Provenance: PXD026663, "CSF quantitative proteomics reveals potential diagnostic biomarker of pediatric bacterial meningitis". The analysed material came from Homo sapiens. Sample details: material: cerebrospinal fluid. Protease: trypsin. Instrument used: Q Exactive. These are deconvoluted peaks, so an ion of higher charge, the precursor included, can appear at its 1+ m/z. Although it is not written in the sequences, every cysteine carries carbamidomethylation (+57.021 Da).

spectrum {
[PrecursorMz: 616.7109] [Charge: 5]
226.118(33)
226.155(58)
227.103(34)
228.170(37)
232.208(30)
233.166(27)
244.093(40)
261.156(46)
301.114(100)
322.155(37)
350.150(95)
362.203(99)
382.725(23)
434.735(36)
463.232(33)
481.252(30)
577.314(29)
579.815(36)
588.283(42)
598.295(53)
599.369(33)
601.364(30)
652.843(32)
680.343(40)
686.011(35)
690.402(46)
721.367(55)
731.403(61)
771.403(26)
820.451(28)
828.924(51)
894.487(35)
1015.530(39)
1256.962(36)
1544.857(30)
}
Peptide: VKWYLFGMGNEVDVHAAFFHGQALTNK
Reliability: 90%
Molecular formula: C144H207N37O37S
Calculated mass: 3078.5174 Da
Precursor error: +0.2 ppm
Cleavages seen: 11 of 26
Protein match: Ceruloplasmin (CP, P00450)
Position in protein: 281-307
Organism: Homo sapiens
Precursor neutral mass: 3078.518 Da
Labelled peaks: 228.170 [b2], 261.156 [y2], 301.114 [int(GNE)], 362.203 [y3], 434.735 [y8²⁺], 463.232 [int(WYL)], 481.252 [y13³⁺], 577.314 [b4], 652.843 [y12²⁺], 690.402 [b5], 721.367 [y13²⁺], 731.403 [y7], 894.487 [b7], 1015.530 [y9]